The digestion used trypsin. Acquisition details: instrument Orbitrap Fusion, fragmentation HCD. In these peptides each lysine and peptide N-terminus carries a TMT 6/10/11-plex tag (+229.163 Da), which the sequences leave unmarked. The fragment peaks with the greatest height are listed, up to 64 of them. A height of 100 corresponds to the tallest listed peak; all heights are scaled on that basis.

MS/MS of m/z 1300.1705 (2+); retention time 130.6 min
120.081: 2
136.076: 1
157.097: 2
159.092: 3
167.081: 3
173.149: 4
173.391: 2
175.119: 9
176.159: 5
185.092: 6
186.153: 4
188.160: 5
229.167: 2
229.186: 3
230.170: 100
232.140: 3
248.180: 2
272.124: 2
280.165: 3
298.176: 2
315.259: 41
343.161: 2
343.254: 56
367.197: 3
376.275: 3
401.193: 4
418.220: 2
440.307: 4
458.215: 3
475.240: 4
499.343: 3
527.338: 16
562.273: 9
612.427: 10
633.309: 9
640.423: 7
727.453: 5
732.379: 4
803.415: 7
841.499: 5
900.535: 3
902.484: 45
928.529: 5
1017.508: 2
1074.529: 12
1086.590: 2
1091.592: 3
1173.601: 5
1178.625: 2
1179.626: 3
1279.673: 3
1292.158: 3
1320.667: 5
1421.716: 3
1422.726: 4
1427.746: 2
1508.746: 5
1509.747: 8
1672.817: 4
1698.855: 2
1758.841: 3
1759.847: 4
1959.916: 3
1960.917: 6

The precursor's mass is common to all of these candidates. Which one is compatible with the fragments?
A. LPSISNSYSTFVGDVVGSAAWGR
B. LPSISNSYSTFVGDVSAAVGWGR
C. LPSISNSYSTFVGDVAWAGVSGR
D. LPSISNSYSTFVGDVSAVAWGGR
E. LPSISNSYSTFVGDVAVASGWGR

Option: E; peptide: LPSISNSYSTFVGDVAVASGWGR.

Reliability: 0.99
Interpreted peaks: 120.081 is immonium F; 136.076 is immonium Y; 157.097 is internal-VG; 159.092 is immonium W; 167.081 is internal-PS-H2O; 175.119 is y1+; 185.092 is internal-PS; 230.170 is intact tag; 232.140 is y2+; 272.124 is internal-VGD; 280.165 is internal-PSI-H2O; 298.176 is internal-PSI; 315.259 is a1+; 343.161 is internal-GDVA; 343.254 is b1+; 401.193 is y3-NH3+; 418.220 is y3+; 440.307 is b2+; 458.215 is y4-NH3+; 475.240 is y4+; 499.343 is a3+; 527.338 is b3+; 562.273 is y5+; 612.427 is a4+; 633.309 is y6+; 640.423 is b4+; 727.453 is b5+; 732.379 is y7+; 803.415 is y8+; 841.499 is b6+; 900.535 is a7+; 902.484 is y9+; 928.529 is b7+; 1017.508 is y10+; 1074.529 is y11+; 1091.592 is b8+; 1173.601 is y12+; 1178.625 is b9+; 1179.626 is b9+ isotope; 1279.673 is b10+; 1320.667 is y13+; 1421.716 is y14+; 1422.726 is y14+ isotope; 1508.746 is y15+; 1509.747 is y15+ isotope; 1758.841 is y17+; 1759.847 is y17+ isotope; 1959.916 is y19+; 1960.917 is y19+ isotope